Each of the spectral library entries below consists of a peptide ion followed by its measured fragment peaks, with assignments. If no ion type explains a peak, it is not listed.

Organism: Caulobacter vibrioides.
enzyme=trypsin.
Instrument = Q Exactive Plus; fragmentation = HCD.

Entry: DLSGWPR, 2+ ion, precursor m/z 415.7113
70.066 : 35 imm(P), 86.097 : 370 imm(L/I), 88.040 : 50 a1, 159.091 : 47 imm(W), 201.123 : 999 a2,
229.118 : 52 b2, 255.144 : 155 y2-NH3, 272.172 : 113 y2, 515.271 : 136 y4, 602.305 : 511 y5
Est. probability: 98%

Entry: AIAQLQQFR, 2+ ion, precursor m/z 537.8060
84.045 : 36 imm(Q-NH3), 86.097 : 658 imm(L/I), 101.071 : 95 imm(Q), 120.081 : 107 imm(F), 157.134 : 999 a2,
175.119 : 140 y1, 185.128 : 516 b2, 200.103 : 229 AQ internal, 242.150 : 22 QL internal, 256.166 : 80 b3,
305.160 : 14 y2-NH3, 313.186 : 63 IAQ internal, 322.187 : 70 y2, 384.227 : 21 b4, 433.220 : 12 y3-NH3,
450.243 : 96 y3, 561.282 : 22 y4-NH3, 578.304 : 217 y4, 674.357 : 14 y5-NH3, 691.388 : 391 y5,
819.446 : 179 y6, 873.452 : 40 y7-NH3, 890.483 : 542 y7
Est. probability: 99%